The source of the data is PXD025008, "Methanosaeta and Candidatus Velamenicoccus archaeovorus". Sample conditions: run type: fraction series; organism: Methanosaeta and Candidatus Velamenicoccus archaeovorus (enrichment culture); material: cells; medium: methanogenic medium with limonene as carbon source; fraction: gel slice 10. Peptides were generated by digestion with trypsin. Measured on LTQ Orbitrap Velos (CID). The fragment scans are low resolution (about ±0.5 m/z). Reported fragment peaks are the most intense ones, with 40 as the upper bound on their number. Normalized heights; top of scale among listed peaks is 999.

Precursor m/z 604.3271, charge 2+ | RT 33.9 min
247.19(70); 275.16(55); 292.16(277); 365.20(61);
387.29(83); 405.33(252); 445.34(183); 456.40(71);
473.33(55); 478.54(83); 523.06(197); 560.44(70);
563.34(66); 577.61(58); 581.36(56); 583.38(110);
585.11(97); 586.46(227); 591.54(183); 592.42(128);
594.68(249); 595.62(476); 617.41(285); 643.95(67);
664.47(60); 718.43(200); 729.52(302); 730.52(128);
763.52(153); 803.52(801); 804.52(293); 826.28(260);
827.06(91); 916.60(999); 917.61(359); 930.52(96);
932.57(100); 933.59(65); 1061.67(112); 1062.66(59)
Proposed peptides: {"YKIWGDVAQK": "high"}
Modified residues: none; Molecular formula: C57H86N14O15; Monoisotopic mass: 1206.6397 Da; Mass error: -0.1 ppm; Intensity explained: 65%; Bond coverage: 8 of 9; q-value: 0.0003; Precursor neutral mass: 1206.640 Da; Residues the ladder does not order: V7-A8
Annotation: 292.16 b2, 387.29 b3-H2O, 405.33 b3, 445.34 y4, 523.06 y9^2, 560.44 y5, 563.34 a4, 591.54 b4, 595.62 precursor-H2O^2, 617.41 y6, 763.52 b6, 803.52 y7, 804.52 y7 13C, 916.60 y8, 917.61 y8 13C, 933.59 b8, 1061.67 b9, 1062.66 b9 13C